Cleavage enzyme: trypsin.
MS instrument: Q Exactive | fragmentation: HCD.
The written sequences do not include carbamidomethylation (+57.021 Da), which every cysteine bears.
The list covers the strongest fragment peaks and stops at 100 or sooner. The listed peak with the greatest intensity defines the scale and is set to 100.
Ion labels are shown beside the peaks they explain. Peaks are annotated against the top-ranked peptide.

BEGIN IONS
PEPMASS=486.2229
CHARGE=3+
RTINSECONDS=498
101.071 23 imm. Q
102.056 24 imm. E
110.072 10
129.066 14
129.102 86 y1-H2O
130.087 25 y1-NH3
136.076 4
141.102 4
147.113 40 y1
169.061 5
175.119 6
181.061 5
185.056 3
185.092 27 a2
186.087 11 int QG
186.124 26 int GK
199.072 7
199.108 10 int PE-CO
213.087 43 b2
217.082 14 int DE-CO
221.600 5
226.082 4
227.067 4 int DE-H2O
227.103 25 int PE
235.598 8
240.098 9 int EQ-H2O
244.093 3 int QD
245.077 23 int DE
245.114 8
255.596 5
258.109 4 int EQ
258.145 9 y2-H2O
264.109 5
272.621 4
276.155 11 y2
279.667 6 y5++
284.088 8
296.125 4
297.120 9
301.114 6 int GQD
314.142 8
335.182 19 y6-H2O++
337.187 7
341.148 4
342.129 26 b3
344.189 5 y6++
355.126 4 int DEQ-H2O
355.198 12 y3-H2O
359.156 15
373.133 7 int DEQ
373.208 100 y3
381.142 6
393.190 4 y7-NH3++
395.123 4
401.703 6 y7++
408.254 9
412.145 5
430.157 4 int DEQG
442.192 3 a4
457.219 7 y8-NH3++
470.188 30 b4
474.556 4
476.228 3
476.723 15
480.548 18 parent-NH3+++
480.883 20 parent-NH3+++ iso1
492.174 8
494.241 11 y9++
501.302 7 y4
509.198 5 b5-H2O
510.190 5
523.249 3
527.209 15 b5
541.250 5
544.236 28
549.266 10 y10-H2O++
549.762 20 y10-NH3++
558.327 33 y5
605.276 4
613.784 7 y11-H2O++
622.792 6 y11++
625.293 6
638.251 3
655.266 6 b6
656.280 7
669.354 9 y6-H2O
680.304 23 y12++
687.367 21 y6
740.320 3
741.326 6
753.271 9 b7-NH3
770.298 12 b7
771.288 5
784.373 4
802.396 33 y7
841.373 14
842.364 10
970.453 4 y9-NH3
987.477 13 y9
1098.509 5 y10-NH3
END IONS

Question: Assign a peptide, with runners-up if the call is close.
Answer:
  PDEQGQDEGKPEK (0.99)